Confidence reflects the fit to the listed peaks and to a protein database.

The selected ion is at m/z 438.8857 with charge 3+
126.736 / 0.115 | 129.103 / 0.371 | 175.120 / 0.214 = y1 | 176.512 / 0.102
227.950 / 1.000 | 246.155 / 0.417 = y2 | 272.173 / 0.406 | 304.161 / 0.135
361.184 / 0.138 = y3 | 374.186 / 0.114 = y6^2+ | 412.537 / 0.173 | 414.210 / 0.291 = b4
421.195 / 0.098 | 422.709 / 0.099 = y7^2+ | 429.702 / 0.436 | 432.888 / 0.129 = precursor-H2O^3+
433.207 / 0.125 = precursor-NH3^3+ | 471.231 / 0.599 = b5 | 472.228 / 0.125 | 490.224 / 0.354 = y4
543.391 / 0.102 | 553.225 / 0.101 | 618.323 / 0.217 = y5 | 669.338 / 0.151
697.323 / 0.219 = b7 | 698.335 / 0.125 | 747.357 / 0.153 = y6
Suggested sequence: ARADGPEKEDAR
Est. probability: 0.99
Mods: none; Monoisotopic mass: 1313.6324 Da; Intensity explained: 47%; Measured neutral mass: 1313.635 Da

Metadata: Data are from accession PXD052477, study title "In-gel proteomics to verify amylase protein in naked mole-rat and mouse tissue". The study's record names Mus musculus and Heterocephalus glaber. Protease for the digest: trypsin. Which instrument and fragmentation? Orbitrap Exploris 480 and HCD.